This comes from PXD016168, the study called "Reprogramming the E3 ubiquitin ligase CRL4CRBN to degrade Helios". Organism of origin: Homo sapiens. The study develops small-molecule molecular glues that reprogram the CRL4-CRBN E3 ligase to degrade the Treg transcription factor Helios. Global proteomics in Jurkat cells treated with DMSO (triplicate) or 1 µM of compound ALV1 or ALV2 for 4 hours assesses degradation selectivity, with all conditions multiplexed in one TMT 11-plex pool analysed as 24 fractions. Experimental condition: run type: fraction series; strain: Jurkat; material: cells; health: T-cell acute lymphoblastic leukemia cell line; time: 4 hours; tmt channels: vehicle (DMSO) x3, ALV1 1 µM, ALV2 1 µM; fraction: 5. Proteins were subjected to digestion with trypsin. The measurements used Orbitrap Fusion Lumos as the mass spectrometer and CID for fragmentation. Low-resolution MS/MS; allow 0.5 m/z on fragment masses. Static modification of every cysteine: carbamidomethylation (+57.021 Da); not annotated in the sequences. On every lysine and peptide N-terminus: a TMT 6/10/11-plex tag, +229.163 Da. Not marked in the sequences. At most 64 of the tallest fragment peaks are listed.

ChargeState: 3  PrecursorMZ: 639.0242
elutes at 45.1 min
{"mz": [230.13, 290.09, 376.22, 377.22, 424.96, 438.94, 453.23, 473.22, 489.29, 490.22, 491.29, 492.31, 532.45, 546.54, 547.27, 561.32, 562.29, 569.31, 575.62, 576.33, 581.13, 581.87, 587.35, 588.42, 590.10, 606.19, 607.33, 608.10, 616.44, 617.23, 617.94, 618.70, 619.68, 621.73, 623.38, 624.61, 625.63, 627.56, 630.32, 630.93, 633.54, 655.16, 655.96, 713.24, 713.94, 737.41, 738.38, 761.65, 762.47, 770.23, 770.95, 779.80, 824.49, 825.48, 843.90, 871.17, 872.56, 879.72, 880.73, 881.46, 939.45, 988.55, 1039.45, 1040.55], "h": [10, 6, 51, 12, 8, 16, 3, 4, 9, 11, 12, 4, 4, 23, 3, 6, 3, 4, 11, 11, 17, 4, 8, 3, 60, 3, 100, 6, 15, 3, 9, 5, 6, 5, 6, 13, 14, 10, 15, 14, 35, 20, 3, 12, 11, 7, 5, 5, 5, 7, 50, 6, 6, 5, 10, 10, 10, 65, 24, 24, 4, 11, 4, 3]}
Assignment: KCETNSVFDK - high
Formula: C75[13C]12H142N17[15N]3O25S
Calculated mass: 1914.0489 Da
Precursor error: +1.0 ppm
Share of listed intensity explained: 28%
Cleavages seen: 7 of 9
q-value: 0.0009
Taxon: Homo sapiens
Neutral mass: 1914.051 Da
Stretches of unproven order: C2-E3, V7-F8
Annotation: y1 (376.22) | y2 (491.29) | y4 (737.41) | y5 (824.49) | y7 (1039.45) | b1 (587.35) | b3 2+ (438.94) | b4 2+ (489.29) | b5 2+ (546.54) | b6 2+ (590.10) | b8 2+ (713.24) | y2-H2O (473.22) | b7-H2O 2+ (630.32) | y1 iso1 (377.22) | y2 iso1 (492.31) | b1 iso1 (588.42)